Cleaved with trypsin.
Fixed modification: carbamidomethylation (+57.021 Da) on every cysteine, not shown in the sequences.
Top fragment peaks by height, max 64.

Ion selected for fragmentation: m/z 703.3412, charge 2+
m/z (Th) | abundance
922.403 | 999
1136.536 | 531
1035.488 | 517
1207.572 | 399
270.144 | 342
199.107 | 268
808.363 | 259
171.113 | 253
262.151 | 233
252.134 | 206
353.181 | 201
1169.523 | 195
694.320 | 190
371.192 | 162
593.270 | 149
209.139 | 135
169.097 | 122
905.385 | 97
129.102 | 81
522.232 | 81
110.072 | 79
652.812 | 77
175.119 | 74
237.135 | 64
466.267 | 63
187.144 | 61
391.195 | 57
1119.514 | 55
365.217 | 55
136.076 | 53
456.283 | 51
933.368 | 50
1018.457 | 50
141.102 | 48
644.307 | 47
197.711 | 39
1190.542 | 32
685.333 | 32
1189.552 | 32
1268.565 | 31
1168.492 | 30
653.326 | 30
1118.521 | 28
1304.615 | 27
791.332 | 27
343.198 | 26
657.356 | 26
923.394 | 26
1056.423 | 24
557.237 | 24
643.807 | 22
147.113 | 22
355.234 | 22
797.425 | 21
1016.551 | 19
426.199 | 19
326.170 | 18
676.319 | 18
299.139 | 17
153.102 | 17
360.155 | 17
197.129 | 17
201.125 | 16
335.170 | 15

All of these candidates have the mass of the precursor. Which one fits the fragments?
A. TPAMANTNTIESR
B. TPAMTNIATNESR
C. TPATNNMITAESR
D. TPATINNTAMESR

Answer: D, TPATINNTAMESR.

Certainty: almost certain
Peak annotations: 141.10 internal-PA-CO, 169.10 internal-PA, 171.11 a2, 175.12 y1, 199.11 b2, 252.13 b3-H2O, 262.15 y2, 270.14 b3, 343.20 a4, 353.18 b4-H2O, 371.19 b4, 391.20 y3, 466.27 b5-H2O, 522.23 y4, 593.27 y5, 643.81 y12-H2O^2+, 644.31 y12-NH3^2+, 652.81 y12^2+, 694.32 y6, 791.33 y7-NH3, 808.36 y7, 905.39 y8-NH3, 922.40 y8, 1018.46 y9-NH3, 1035.49 y9, 1118.52 y10-H2O, 1119.51 y10-NH3, 1136.54 y10, 1189.55 y11-H2O, 1190.54 y11-NH3, 1207.57 y11, 1304.62 y12